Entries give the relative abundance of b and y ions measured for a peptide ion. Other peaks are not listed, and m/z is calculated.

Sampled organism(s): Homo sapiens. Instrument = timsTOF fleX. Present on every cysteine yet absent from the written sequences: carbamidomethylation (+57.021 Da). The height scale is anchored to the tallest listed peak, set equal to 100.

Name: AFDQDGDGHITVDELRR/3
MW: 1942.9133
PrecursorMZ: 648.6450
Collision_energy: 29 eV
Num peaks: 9
219.113 70 b2
462.198 45 b4
577.225 40 b5
579.247 42 b11^2
598.331 100 y10^2
684.355 61 y12^2
741.868 75 y13^2
805.898 65 y14^2
863.411 72 y15^2

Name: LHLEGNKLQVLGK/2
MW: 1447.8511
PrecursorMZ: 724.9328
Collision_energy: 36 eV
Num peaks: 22
204.134 34 y2
251.150 28 b2
317.218 50 y3
364.234 99 b3
416.287 38 y4
493.277 34 b4
544.345 34 y5
550.298 47 b5
657.429 67 y6
664.341 62 b6
785.524 24 y7
792.436 62 b7
899.567 48 y8
905.520 15 b8
956.589 100 y9
1033.579 66 b9
1085.631 95 y10
1132.647 24 b10
1198.715 75 y11
1245.731 22 b11
1302.753 16 b12
1335.774 21 y12

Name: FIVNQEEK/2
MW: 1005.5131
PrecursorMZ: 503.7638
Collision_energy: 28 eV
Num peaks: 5
261.160 23 b2
533.257 25 y4
647.299 35 y5
746.368 100 y6
859.452 14 y7

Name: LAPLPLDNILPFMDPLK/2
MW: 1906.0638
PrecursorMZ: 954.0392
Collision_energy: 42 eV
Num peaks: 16
282.181 95 b3
357.250 89 y3
395.265 95 b4
472.277 83 y4
492.318 68 b5
603.317 63 y5
605.402 100 b6
720.429 45 b7
834.472 46 b8
847.438 73 y7
947.556 29 b9
960.522 35 y8
1060.640 67 b10
1187.649 36 y10
1302.676 57 y11
1512.813 36 y13

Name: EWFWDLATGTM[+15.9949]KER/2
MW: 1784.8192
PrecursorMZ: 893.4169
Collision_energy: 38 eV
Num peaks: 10
463.198 100 b3
737.361 58 y6
764.304 72 b5
838.409 59 y7
877.388 78 b6
909.446 62 y8
948.425 95 b7
1022.530 65 y9
1049.473 52 b8
1137.557 26 y10

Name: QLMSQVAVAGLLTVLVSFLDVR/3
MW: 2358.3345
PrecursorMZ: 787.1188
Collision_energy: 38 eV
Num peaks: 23
274.187 18 y2
325.187 27 y5^2
389.214 12 y3
418.237 62 y7^2
460.222 39 b4
474.779 60 y8^2
502.298 53 y4
588.281 39 b5
649.367 43 y5
687.349 52 b6
736.399 100 y6
758.387 37 b7
835.467 76 y7
857.455 29 b8
928.492 37 b9
948.551 93 y8
950.567 21 y18^2
985.514 53 b10
1047.620 16 y9
1098.598 24 b11
1148.667 38 y10
1211.682 25 b12
1261.751 20 y11

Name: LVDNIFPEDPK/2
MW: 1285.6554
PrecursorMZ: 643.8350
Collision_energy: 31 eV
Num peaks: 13
244.166 44 y2
328.187 34 b3
442.230 26 b4
555.314 39 b5
585.288 47 y5
702.382 32 b6
732.356 100 y6
845.440 14 y7
928.477 7 b8
959.483 24 y8
1043.504 15 b9
1074.510 45 y9
1173.579 36 y10

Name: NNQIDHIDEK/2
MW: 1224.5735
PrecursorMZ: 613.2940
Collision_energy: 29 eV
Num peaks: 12
357.152 100 b3
470.236 66 b4
504.266 82 y4
585.263 46 b5
641.325 48 y5
722.322 50 b6
756.352 73 y6
835.406 37 b7
869.436 40 y7
950.433 24 b8
997.495 50 y8
1111.538 31 y9